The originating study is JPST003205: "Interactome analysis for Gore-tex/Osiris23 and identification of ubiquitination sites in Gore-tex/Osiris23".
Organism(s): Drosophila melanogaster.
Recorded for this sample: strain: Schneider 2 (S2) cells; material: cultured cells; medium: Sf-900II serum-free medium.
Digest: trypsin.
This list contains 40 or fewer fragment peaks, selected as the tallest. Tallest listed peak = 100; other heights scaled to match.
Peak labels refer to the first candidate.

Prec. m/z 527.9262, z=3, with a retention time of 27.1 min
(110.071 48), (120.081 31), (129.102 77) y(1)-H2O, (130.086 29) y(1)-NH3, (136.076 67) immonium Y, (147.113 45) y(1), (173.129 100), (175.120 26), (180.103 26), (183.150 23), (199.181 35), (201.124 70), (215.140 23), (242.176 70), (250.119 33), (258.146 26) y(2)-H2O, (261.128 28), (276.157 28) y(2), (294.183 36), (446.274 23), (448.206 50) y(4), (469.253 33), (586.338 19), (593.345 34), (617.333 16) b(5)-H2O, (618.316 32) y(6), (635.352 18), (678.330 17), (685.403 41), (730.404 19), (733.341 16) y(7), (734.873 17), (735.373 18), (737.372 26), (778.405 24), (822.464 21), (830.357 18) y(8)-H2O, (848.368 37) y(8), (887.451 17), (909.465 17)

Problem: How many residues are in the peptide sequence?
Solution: The peptide is 14 residues long.

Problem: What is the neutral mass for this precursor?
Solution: Mass (neutral) 1580.757 Da, computed as (m/z − 1.00728) × 3.

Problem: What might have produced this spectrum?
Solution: YKIETVDDGLGDEK [99%]

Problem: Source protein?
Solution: Modifier of mdg4 (mod(mdg4), Q86B87), residues 159 to 172 (other genes whose proteins hold it: 1).